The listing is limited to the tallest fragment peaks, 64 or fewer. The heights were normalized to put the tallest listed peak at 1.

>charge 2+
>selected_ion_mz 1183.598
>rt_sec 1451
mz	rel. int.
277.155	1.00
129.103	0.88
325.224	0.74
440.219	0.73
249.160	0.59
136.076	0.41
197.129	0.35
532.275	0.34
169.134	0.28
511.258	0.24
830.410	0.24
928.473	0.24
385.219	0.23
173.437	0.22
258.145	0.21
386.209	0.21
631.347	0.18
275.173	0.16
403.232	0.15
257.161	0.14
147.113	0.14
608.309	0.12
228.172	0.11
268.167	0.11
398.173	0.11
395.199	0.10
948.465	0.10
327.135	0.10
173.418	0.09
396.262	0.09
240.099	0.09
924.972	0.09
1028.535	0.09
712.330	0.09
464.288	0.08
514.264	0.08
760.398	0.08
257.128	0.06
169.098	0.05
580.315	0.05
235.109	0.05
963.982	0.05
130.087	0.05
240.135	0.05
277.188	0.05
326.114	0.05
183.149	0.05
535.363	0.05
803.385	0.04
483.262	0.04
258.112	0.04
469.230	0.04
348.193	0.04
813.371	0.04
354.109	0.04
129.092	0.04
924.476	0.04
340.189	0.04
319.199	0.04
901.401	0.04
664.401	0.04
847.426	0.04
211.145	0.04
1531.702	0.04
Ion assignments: y1 +K 147.113 | y2 +Q 275.173 | y3 +Q 403.232 | y4 +E 532.275 | y5 +V 631.347 | y7 +SE 847.426 | y8 +T 948.465 | y13 1531.702 | y14++ +K 830.410 | y16++ +PV 928.473 | y17++ +A 963.982 | b2 +IY 277.155 | b3 +Y 440.219 | b4 +A 511.258 | b5 +P 608.309 | y1-H2O 129.103 | y1-NH3 130.087 | y2-H2O 257.161 | y2-NH3 258.145 | y3-H2O 385.219 | y3-NH3 386.209 | y4-H2O 514.264 | a2 249.160 | a4 483.262 | a5 580.315 | AP internal 169.098 | PV-CO internal 169.134 | PL-CO internal 183.149 | PV internal 197.129 | PL internal 211.145 | VK internal 228.172 | YA internal 235.109 | EQ-H2O internal 240.099 | QQ internal 257.128 | EQ internal 258.112 | APV internal 268.167 | PVK internal 325.224 | YY internal 327.135 | PLE internal 340.189 | APVK internal 396.262 | YYA internal 398.173 | PLEE internal 469.230 | PVKPL internal 535.363 | PVKPLE internal 664.401 | Imm-Y 136.076
First choice: IYYAPVKPLEEDTSEVEQQK - almost certain
Mods: none | Elemental formula: C106H164N24O37 | Monoisotopic mass: 2365.1689 Da | Share of listed intensity explained: 87% | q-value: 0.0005 | Residues whose order the peaks leave open: I1-Y2, P8-D12, S14-E15

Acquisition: The sample comes from Arabidopsis thaliana. Experimental condition: strain: T87 cell line; material: cultured cells; genotype: stably expressing 3xFLAG-10xHis-NRPE1 and GFP; extract: anti-FLAG affinity purified Pol V complex; medium: JPL3 medium. The protease here was trypsin. Fragmentation: HCD; instrument: Q Exactive.